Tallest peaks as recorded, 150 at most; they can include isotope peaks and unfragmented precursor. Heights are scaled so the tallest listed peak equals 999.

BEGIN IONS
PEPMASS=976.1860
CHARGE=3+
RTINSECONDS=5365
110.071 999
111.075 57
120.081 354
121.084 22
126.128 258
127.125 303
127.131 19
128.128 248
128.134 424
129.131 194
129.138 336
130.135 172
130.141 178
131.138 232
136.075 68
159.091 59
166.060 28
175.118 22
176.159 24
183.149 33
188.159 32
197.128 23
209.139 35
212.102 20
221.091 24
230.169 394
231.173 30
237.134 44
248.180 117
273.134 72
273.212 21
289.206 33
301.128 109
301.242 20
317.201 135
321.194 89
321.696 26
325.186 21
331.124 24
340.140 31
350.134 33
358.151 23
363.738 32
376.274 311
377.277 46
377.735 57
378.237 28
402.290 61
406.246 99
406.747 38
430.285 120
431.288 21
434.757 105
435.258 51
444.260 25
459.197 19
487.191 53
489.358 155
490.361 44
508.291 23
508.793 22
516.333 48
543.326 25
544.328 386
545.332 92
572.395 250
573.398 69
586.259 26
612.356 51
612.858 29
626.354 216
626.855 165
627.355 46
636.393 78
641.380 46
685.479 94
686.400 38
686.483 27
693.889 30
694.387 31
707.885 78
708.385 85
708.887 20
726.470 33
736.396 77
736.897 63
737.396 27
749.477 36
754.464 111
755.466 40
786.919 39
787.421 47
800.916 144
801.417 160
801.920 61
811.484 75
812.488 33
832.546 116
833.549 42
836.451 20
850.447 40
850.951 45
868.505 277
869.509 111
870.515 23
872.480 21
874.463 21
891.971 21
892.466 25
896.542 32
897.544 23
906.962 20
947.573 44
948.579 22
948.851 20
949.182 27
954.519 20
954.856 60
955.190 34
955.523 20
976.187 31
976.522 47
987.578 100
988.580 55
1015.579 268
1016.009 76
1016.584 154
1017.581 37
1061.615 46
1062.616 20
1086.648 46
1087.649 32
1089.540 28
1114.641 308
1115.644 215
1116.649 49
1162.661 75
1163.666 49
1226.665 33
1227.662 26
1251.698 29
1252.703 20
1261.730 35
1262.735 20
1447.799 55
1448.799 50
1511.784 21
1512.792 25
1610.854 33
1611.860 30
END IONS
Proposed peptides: {"[+229.1629]-SINPLGGFVHYGEVTNDFIM[+15.9949]LK[+229.1629] selected as M+1": "high, 85%"}
Mods: a TMT 6/10/11-plex tag on the N-terminus, oxidation on M20 and a TMT 6/10/11-plex tag on K22
Monoisotopic mass: 2924.5512 Da
Explained intensity: 87%
Residues whose order the peaks leave open: T15-D17
Ion assignments: 110.071 is immonium H, 128.134 is reporter ion, 230.169 is whole tag, 544.328 is b3, 120.081 is immonium F, 129.138 is reporter ion, 376.274 is y1, 1114.641 is b9, 127.125 is reporter ion, 868.505 is b7, 1015.579 is b8, 126.128 is reporter ion, 572.395 is y3-CH4SO, 128.128 is reporter ion, 131.138 is reporter ion, 626.354 is b10 2+, 1115.644 is b9 iso1, 129.131 is reporter ion, 130.141 is reporter ion, 130.135 is reporter ion, 626.855 is b10 2+ iso1, 801.417 is b13 2+ iso1, 489.358 is y2, 1016.584 is b8 iso1, 800.916 is b13 2+, 317.201 is b1, 430.285 is b2, 832.546 is y5-CH4SO, 869.509 is b7 iso1, 754.464 is b5, 301.128 is int. HY, 987.578 is a8, 685.479 is y4-CH4SO, 545.332 is b3 iso1, 708.385 is b11 2+ iso1, 707.885 is b11 2+, 636.393 is y3, 736.396 is b12 2+, 811.484 is b6, 1162.661 is y8-CH4SO, 273.134 is int. HY-CO, 573.398 is y3-CH4SO iso1, 136.075 is immonium Y, 736.897 is b12 2+ iso1, 801.920 is b13 2+ iso2, 402.290 is a2, 954.856 is prec-CH4SO 3+ iso1, 111.075 is immonium H iso1, 988.580 is a8 iso1, 1447.799 is y11-CH4SO, 487.191 is int. HYGE, 1448.799 is y11-CH4SO iso1, 1163.666 is y8-CH4SO iso1, 1116.649 is b9 iso2, 516.333 is a3, 627.355 is b10 2+ iso2, 641.380 is b4, 377.277 is y1 iso1, 1061.615 is y7-CH4SO, 1086.648 is a9, 850.951 is b14 2+ iso1, 947.573 is y6-CH4SO, 490.361 is y2 iso1, 237.134 is int. VH, 833.549 is y5-CH4SO iso1, 755.466 is b5 iso1, 850.447 is b14 2+, 1017.581 is b8 iso2, 749.477 is y4, 1261.730 is y9-CH4SO, 209.139 is int. VH-CO, 955.190 is prec-CH4SO 3+ iso2, 350.134 is int. YGE, 726.470 is a5, 812.488 is b6 iso1, 1226.665 is y8, 289.206 is a1, 1610.854 is y12-CH4SO, 896.542 is y5, 1087.649 is a9 iso1, 1611.860 is y12-CH4SO iso1, 231.173 is whole tag iso1, 1251.698 is b10, 737.396 is b12 2+ iso2, 686.483 is y4-CH4SO iso1, 1227.662 is y8 iso1, 1512.792 is y11 iso1, 892.466 is b15-NH3 2+, 221.091 is int. YG, 331.124 is int. TND, 897.544 is y5 iso1, 358.151 is int. HYG, 870.515 is b7 iso2, 948.579 is y6-CH4SO iso1, 121.084 is immonium F iso1, 325.186 is int. INP, 431.288 is b2 iso1, 1511.784 is y11, 891.971 is b15-H2O 2+, 1062.616 is y7-CH4SO iso1, 708.887 is b11 2+ iso2, 1262.735 is y9-CH4SO iso1, 1252.703 is b10 iso1, 955.523 is prec-CH4SO 3+ iso3, 954.519 is prec-CH4SO 3+, 212.102 is int. NP, 127.131 is reporter ion

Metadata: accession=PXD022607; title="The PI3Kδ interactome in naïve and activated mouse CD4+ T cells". The sample was prepared from Mus musculus. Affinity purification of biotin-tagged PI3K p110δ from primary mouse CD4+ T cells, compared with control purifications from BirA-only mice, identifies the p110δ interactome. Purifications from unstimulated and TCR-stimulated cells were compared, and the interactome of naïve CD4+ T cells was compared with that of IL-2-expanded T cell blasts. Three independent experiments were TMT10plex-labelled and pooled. Sample conditions: material: CD4+ T cell blasts; extract: streptavidin affinity purification; mixed: p110δ-AviTag vs control pull-down, unstimulated vs TCR-stimulated. Enzyme used for proteolysis: trypsin. Mass spectrometer: Q Exactive Plus. Fragmentation method: HCD.